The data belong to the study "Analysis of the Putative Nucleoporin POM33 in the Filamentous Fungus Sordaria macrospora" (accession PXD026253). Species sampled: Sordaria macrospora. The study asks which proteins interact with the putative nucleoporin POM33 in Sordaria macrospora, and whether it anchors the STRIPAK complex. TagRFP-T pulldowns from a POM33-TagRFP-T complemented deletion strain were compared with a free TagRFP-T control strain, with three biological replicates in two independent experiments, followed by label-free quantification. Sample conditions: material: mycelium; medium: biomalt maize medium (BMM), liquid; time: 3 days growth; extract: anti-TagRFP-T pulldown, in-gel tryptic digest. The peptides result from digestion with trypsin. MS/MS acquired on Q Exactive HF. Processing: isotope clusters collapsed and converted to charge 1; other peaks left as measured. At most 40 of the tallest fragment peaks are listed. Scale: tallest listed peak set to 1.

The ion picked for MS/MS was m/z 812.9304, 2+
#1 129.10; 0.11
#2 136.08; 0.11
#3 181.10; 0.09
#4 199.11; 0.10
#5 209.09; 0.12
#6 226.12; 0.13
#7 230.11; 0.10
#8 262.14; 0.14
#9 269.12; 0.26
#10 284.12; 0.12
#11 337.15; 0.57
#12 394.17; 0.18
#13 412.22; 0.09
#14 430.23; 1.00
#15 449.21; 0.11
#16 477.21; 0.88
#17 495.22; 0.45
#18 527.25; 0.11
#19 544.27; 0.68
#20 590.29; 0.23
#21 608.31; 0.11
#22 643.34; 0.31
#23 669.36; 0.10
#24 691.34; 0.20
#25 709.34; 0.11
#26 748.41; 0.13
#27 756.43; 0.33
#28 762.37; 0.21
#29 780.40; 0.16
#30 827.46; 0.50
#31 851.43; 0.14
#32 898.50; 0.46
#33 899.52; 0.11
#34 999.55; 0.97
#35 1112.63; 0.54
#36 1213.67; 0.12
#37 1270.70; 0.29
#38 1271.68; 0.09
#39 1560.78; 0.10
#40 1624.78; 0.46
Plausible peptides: {"EPQGTLTAALVNPADK": "99%"}
PTMs: none
Formula: C70H117N19O25
Intensity explained: 69%
Bonds covered: 11 of 15
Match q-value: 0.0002
Protein match: NADH:ubiquinone oxidoreductase 30kDa subunit domain-containing protein (SMACR_00656, A0A8S8ZT10)
Location: 56-71
Fragment assignments: 430.23 is y4+; 999.55 is y10+; 544.27 is y5+; 337.15 is b3-H2O+; 1112.63 is y11+; 827.46 is y8+; 898.50 is y9+; 495.22 is b5-H2O+; 756.43 is y7+; 643.34 is y6+; 1270.70 is y13+; 394.17 is b4-H2O+; 851.43 is b9-H2O+; 262.14 is y2+; 226.12 is int PQ; 748.41 is y15++; 209.09 is b2-H2O+; 284.12 is int PAD; 129.10 is y1-H2O+; 527.25 is y5-NH3+; 608.31 is b6-H2O+; 199.11 is a2+; 412.22 is y4-H2O+